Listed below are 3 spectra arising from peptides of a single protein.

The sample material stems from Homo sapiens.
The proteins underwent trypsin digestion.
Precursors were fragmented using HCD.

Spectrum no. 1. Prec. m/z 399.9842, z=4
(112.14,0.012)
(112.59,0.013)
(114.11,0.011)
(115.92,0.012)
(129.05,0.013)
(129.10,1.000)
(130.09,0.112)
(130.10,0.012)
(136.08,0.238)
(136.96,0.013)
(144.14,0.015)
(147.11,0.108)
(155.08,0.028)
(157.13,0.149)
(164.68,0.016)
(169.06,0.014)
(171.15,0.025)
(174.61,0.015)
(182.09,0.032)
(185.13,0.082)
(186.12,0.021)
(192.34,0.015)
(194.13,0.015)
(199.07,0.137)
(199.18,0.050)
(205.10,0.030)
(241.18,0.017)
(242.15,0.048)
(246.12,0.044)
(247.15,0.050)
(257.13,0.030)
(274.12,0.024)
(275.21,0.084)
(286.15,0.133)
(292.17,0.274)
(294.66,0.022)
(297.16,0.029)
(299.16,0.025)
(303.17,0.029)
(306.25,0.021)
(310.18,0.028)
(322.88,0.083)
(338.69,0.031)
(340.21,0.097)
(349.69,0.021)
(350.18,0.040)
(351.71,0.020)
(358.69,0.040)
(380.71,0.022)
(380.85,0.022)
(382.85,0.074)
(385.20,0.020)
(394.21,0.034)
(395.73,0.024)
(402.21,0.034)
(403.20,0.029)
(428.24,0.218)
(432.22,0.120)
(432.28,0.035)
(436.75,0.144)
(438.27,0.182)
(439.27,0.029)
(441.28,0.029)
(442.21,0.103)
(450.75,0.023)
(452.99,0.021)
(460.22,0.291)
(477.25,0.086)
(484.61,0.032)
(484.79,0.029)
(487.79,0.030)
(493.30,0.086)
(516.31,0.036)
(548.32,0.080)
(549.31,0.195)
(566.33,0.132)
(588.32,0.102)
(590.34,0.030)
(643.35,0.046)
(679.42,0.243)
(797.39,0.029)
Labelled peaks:
y1-H2O 129.10
y1-NH3 130.09
immonium Y 136.08
y1 147.11
b2-H2O 169.06
y2 275.21
b5-H2O++ 294.66
b3-H2O 297.16
y5++ 340.21
b6-H2O++ 358.69
b7-H2O++ 394.21
precursor-NH3++++ 395.73
y7++ 432.28
y3 438.27
int KQAL 441.28
b8-H2O++ 450.75
b4-H2O 460.22
y8-NH3++ 487.79
y4-H2O 548.32
y4-NH3 549.31
y4 566.33
b5-H2O 588.32
y5 679.42
Rank 1: EGKYKQALLQYKK
Probability: 99%

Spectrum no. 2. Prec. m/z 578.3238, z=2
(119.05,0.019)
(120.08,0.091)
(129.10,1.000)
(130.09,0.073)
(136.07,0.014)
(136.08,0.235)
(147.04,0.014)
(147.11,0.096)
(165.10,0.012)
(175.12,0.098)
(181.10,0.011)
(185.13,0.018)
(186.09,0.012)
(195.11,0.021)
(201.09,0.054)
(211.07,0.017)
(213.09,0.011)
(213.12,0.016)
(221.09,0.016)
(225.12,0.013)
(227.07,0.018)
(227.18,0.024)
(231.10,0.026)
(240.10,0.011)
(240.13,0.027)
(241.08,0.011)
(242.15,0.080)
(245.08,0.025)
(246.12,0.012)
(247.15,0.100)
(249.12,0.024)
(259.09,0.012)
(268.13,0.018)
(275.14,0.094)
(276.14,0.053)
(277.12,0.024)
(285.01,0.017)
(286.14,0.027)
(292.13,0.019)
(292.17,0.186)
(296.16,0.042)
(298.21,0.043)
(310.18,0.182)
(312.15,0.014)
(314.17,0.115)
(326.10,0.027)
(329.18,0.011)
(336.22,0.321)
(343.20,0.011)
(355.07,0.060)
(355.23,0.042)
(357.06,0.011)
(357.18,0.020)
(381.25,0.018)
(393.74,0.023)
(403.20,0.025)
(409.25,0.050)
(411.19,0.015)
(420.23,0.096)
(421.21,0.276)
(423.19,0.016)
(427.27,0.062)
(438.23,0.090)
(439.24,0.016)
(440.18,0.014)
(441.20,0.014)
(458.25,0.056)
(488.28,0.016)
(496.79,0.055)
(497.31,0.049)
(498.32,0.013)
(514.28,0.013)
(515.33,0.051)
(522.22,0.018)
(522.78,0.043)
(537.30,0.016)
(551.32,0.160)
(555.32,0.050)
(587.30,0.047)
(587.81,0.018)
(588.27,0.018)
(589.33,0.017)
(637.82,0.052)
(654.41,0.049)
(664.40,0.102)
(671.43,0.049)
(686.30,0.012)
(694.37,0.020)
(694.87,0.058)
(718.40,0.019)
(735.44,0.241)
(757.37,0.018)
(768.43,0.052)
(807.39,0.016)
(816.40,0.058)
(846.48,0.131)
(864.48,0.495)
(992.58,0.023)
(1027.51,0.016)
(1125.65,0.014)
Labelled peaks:
y1-H2O 129.10
y1-NH3 130.09
immonium Y 136.08
y1 147.11
b2-NH3 275.14
b2 292.17
int ALL 298.21
y2 310.18
int Q[Deamidated]AL 314.17
int KQ[Deamidated]A 329.18
int LLQ 355.23
b3-H2O 403.20
y3-H2O 420.23
b3 421.21
y3 438.23
y8-NH3++ 488.28
y8++ 496.79
y4 551.32
y5 664.40
y6 735.44
b7 846.48
y7 864.48
y8 992.58
Rank 1: YKQ[Deamidated]ALLQYK
Probability: 99%

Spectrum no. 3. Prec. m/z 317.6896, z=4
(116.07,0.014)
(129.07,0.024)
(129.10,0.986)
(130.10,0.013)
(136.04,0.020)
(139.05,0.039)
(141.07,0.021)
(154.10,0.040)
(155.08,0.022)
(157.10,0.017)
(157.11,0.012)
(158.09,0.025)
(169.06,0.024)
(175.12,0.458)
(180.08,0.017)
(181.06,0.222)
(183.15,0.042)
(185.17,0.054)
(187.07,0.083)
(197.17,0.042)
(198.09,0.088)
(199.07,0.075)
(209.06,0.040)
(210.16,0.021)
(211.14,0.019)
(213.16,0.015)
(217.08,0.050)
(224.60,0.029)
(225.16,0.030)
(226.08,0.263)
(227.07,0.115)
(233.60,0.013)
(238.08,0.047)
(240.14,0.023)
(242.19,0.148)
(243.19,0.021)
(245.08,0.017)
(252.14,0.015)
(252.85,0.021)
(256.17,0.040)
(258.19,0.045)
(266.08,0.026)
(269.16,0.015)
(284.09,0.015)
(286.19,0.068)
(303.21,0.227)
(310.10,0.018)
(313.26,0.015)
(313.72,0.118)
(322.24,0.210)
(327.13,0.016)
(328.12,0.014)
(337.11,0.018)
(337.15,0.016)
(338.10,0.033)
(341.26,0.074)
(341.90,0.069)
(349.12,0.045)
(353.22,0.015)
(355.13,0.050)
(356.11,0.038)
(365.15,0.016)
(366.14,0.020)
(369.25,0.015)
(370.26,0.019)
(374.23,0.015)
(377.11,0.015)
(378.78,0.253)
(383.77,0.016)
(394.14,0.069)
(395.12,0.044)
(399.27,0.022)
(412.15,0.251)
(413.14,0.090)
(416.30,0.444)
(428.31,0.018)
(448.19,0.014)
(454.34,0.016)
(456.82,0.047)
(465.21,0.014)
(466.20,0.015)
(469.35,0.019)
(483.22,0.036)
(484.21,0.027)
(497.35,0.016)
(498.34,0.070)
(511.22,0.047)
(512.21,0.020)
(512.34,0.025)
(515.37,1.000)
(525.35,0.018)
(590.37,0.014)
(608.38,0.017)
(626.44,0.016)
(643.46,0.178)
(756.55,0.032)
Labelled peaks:
int GV-CO 129.10
int GV 157.10
y1-H2O 157.11
y1-NH3 158.09
int EG-H2O 169.06
y1 175.12
int VL-CO 185.17
int EG 187.07
a2 199.07
b2-H2O 209.06
int VL 213.16
int DE-CO 217.08
b2 227.07
int LK 242.19
int DE 245.08
y6+++ 252.85
y4++ 258.19
y2-NH3 286.19
y2 303.21
y5-NH3++ 313.72
y5++ 322.24
a3 328.12
b3-H2O 338.10
int VLK 341.26
b3 356.11
y6-NH3++ 370.26
y6++ 378.78
b4-H2O 395.12
y3-NH3 399.27
b4 413.14
y3 416.30
y7++ 428.31
int LKVI 454.34
y8++ 456.82
int KVIK 469.35
y4-NH3 498.34
y9-H2O++ 512.34
y4 515.37
y5-NH3 626.44
y5 643.46
y6 756.55
Rank 1: [Gln->pyro-Glu]-QDEGVLKVIKR
Probability: 99%

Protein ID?
Peptidyl-prolyl cis-trans isomerase FKBP4 (FKBP4, Q02790).

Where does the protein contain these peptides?
QDEGVLKVIKR (29-39), EGKYKQALLQYKK (283-295), YKQALLQYK (286-294).

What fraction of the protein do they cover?
They cover 5% of the protein, 24 of its 459 residues.